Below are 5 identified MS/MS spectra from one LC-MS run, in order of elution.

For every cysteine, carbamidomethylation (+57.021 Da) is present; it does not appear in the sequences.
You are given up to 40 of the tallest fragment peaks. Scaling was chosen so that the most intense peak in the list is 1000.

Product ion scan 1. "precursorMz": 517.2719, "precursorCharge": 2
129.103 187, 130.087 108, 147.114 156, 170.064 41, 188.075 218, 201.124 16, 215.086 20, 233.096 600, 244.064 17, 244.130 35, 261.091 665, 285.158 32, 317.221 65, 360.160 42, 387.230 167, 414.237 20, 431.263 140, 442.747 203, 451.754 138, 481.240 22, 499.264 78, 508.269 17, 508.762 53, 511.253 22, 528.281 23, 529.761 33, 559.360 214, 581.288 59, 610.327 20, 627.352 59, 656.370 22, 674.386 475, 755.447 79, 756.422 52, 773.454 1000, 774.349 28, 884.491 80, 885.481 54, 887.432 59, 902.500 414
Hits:
1. MEVDKNGLK (very strong)
Modifications: none
Precursor error: +1.8 ppm
Explained intensity: 88%
Ion assignments: {"147.11": "y1", "317.22": "y3", "431.26": "y4", "559.36": "y5", "674.39": "y6", "773.45": "y7", "387.23": "y7^2", "902.50": "y8", "451.75": "y8^2", "261.09": "b2", "360.16": "b3", "774.35": "b7", "887.43": "b8", "129.10": "y1-H2O", "130.09": "y1-NH3", "414.24": "y4-NH3", "656.37": "y6-H2O", "755.45": "y7-H2O", "756.42": "y7-NH3", "884.49": "y8-H2O", "442.75": "y8-H2O^2", "233.10": "a2", "508.27": "precursor-H2O^2", "508.76": "precursor-NH3^2", "244.13": "internal DK", "285.16": "internal NGL"}

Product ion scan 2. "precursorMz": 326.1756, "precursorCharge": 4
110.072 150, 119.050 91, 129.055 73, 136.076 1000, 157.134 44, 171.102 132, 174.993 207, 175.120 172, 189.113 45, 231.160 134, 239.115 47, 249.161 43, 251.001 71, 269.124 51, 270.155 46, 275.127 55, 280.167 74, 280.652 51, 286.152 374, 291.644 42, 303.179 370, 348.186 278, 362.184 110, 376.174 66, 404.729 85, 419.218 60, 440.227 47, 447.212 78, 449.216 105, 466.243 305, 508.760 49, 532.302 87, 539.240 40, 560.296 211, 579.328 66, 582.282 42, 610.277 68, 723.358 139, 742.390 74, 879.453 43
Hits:
1. LATHHYLYQR (very strong)
Modifications: none
Precursor error: +4.3 ppm
Explained intensity: 71%
Ion assignments: {"175.12": "y1", "303.18": "y2", "466.24": "y3", "579.33": "y4", "742.39": "y5", "879.45": "y6", "440.23": "y6^2", "508.76": "y7^2", "560.30": "b5", "280.65": "b5^2", "723.36": "b6", "362.18": "b6^2", "286.15": "y2-NH3", "449.22": "y3-NH3", "157.13": "a2", "532.30": "a5", "239.12": "internal TH", "275.13": "internal HH", "376.17": "internal THH", "447.21": "internal ATHH", "539.24": "internal THHY", "110.07": "Imm-H", "136.08": "Imm-Y"}

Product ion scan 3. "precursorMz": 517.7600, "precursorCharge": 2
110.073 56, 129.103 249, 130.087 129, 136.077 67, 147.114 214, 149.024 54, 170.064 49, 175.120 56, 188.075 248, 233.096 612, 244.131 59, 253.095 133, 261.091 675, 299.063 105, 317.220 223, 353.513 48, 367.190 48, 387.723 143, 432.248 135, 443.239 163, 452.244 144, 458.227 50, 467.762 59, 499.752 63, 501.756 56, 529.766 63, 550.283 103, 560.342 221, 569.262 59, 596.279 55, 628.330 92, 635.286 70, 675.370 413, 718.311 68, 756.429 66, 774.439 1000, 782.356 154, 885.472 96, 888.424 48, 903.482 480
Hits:
1. MEVDKN(+0.98)GLK (strong)
Modifications: deamidation on N6
Precursor error: -5.7 ppm
Explained intensity: 76%
Ion assignments: {"147.11": "y1", "317.22": "y3", "432.25": "y4", "560.34": "y5", "675.37": "y6", "774.44": "y7", "387.72": "y7^2", "903.48": "y8", "452.24": "y8^2", "261.09": "b2", "718.31": "b6", "888.42": "b8", "129.10": "y1-H2O", "130.09": "y1-NH3", "756.43": "y7-H2O", "885.47": "y8-H2O", "443.24": "y8-H2O^2", "233.10": "a2", "244.13": "internal DK", "458.23": "internal VDKN(+0.98)"}

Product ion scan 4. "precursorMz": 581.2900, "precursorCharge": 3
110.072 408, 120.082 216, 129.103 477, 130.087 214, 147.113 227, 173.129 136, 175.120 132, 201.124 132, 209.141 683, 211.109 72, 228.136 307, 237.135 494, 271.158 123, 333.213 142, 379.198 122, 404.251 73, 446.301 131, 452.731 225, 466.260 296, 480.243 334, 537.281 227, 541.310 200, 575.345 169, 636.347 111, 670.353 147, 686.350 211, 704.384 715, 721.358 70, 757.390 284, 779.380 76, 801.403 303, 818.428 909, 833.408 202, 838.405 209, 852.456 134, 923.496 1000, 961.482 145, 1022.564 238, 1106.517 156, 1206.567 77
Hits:
1. VCFEM(+15.99)KINEEISVK (very strong)
Modifications: oxidation on M5
Precursor error: +3.2 ppm
Explained intensity: 36%
Ion assignments: {"147.11": "y1", "333.21": "y3", "446.30": "y4", "575.35": "y5", "704.38": "y6", "818.43": "y7", "466.26": "y8^2", "129.10": "y1-H2O", "130.09": "y1-NH3", "801.40": "y7-NH3", "120.08": "Imm-F"}
Further peaks fit a co-eluting peptide: GKDHVVSDFSEHGSLK/3 at m/z 581.29, with y4 404.25, b5 537.28, y5 541.31, b6 636.35, y6 670.35, y7 757.39, b8 838.41, y10 1106.52

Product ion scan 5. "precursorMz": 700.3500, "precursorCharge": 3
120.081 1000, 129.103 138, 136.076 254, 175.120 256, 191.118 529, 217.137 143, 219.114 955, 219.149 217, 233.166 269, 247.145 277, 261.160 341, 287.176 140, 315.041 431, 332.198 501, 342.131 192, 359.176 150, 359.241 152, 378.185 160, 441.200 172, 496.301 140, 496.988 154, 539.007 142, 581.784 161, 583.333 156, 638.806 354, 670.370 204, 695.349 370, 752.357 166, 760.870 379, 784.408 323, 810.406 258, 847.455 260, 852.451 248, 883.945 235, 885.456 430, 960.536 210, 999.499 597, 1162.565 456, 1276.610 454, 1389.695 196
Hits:
1. FAIFVMLNYNTNSSHALR as its M+1 isotope (strong)
Modifications: none
Explained intensity: 82%
Ion assignments: {"175.12": "y1", "359.24": "y3", "496.30": "y4", "583.33": "y5", "670.37": "y6", "784.41": "y7", "885.46": "y8", "999.50": "y9", "1162.57": "y10", "581.78": "y10^2", "1276.61": "y11", "638.81": "y11^2", "1389.70": "y12", "695.35": "y12^2", "760.87": "y13^2", "810.41": "y14^2", "883.95": "y15^2", "219.11": "b2", "332.20": "b3", "752.36": "y13-NH3^2", "191.12": "a2", "219.15": "internal FV-CO", "233.17": "internal IF-CO", "247.15": "internal FV", "261.16": "internal IF", "359.18": "internal MLN", "378.19": "internal FVM", "120.08": "Imm-F", "136.08": "Imm-Y"}

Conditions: The sample was prepared from Homo sapiens. The proteins underwent trypsin digestion. Fragmented by HCD.